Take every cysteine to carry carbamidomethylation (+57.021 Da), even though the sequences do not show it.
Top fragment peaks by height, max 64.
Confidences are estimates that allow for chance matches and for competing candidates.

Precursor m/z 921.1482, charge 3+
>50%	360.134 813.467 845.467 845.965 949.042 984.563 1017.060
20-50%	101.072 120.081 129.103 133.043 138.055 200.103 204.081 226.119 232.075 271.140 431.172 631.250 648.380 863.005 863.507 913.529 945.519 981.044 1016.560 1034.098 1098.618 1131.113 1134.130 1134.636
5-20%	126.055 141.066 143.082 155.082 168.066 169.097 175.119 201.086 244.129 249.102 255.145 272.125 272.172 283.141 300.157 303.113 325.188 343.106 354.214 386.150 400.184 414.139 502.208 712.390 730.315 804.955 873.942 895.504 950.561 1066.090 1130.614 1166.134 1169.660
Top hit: CAQAAEVAATVPGAGVGNVGLRPPM(ox)VPR
Posterior probability: 0.90
Other contenders: none found
Chemical formula: C117H197N37O36S2; Matched intensity: 77%; Backbone bonds with an ion: 11 of 27; Protein match: Lysophosphatidylcholine acyltransferase 2 (LPCAT2, Q7L5N7); Taxon: Homo sapiens; Measured neutral mass: 2760.423 Da
Fragment ions:
175.119  y1
272.172  y2
845.467  y17^2
945.519  y19^2
981.044  y20^2
1016.560  y21^2
1066.090  y22^2
1130.614  y23^2
1166.134  y24^2
232.075  b2
360.134  b3
431.172  b4
502.208  b5
631.250  b6
730.315  b7
255.145  y2-17
354.214  y3-17
648.380  y6-64
813.467  y17-64^2
913.529  y19-64^2
949.042  y20-64^2
984.563  y21-64^2
1034.098  y22-64^2
1098.618  y23-64^2
1134.130  y24-64^2
343.106  b3-17
133.043  a1
204.081  a2
226.119  PGA internal
244.129  AAT internal
271.140  AQA internal
272.125  AAE internal
283.141  PGAG internal
300.157  AEV internal
325.188  VPGA internal
400.184  QAAE internal
101.072  imm. Q
845.965  y17^2 iso1
1017.060  y21^2 iso1
1131.113  y23^2 iso1
1134.636  y24-64^2 iso1

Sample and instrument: Species: Homo sapiens. Recorded for this sample: material: primary macrophages; treatment: uninfected; time: 6 h; extract: phosphopeptide enrichment (iron affinity); method: Q Exactive positive DDA top10 HCD, 110 min gradient. Cleaved with trypsin. Frag. method: HCD.